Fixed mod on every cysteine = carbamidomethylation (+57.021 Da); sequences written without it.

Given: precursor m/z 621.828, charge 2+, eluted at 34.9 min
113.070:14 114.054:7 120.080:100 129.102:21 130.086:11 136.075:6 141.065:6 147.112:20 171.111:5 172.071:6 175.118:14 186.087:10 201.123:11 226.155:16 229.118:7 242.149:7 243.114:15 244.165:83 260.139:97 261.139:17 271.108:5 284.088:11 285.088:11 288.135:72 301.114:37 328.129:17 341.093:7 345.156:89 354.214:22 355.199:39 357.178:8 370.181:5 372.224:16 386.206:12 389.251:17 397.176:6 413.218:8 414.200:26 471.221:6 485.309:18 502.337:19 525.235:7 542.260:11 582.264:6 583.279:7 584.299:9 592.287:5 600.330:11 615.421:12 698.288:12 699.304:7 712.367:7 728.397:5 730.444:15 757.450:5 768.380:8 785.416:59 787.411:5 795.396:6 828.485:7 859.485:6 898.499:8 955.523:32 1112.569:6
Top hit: [+26.0157]-NFGIGQDIQPK
Assignment confidence: likely, 80%
Interpreted peaks:
| m/z | ion |
|---|---|
| 147.112 | y1 |
| 244.165 | y2 |
| 372.224 | y3 |
| 485.309 | y4 |
| 600.330 | y5 |
| 728.397 | y6 |
| 785.416 | y7 |
| 898.499 | y8 |
| 955.523 | y9 |
| 141.065 | b1 |
| 288.135 | b2 |
| 345.156 | b3 |
| 129.102 | y1-H2O |
| 130.086 | y1-NH3 |
| 226.155 | y2-H2O |
| 354.214 | y3-H2O |
| 355.199 | y3-NH3 |
| 271.108 | b2-NH3 |
| 328.129 | b3-NH3 |
| 113.070 | a1 |
| 260.139 | a2 |
| 171.111 | internal-GI |
| 186.087 | internal-GQ |
| 201.123 | internal-DI-CO |
| 229.118 | internal-DI |
| 242.149 | internal-IQ |
| 301.114 | internal-GQD |
| 357.178 | internal-QDI |
| 414.200 | internal-IGQD |
| 120.080 | imm F |

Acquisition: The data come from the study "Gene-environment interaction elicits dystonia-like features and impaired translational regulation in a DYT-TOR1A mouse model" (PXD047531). Organism(s): Mus musculus. Recorded for this sample: material: cerebral cortex; treatment: naive (no nerve injury); fraction: 5. The peptides come from proteins digested with trypsin. Data were collected with HCD fragmentation on Orbitrap Fusion.